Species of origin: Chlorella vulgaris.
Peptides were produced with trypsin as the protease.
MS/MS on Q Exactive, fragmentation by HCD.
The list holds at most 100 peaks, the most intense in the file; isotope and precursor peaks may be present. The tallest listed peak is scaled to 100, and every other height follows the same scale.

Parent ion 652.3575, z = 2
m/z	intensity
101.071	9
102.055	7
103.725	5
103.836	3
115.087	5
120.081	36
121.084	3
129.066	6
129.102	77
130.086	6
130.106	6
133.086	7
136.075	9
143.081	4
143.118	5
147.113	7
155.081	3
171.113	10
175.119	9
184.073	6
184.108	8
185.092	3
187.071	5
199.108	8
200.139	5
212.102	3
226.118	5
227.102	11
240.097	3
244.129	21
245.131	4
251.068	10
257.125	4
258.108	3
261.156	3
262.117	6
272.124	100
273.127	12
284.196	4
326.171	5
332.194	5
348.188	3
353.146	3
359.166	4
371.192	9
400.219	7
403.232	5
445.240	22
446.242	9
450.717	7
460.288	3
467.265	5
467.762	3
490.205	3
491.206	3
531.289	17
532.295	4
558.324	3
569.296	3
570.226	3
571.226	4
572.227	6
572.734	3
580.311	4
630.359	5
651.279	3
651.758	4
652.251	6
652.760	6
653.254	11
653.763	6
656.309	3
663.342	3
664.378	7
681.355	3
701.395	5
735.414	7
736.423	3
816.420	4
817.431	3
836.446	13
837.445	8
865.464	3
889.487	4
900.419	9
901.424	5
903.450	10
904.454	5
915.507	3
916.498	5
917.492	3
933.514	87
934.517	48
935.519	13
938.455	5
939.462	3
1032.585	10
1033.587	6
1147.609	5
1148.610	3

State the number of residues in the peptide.
The peptide is 12 residues long.

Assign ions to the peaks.
101.071	int(AG-CO)
120.081	imm. F
121.084	imm. F M+1
129.066	int(AG)
129.102	a1
130.106	a1 M+1
171.113	int(PT-CO)
175.119	y1
199.108	int(PT)
244.129	a2
245.131	a2 M+1
272.124	b2
273.127	b2 M+1
371.192	b3
460.288	y4
467.265	y9++
569.296	b5
664.378	y6
735.414	y7
736.423	y7 M+1
915.507	y9-H2O
933.514	y9
934.517	y9 M+1
935.519	y9 M+2
1032.585	y10
1033.587	y10 M+1
1147.609	y11
1148.610	y11 M+1

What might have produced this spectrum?
(+57.02)-VDVPTAGFLTAR (0.85); else something unlisted (0.15)

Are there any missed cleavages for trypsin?
The peptide contains none.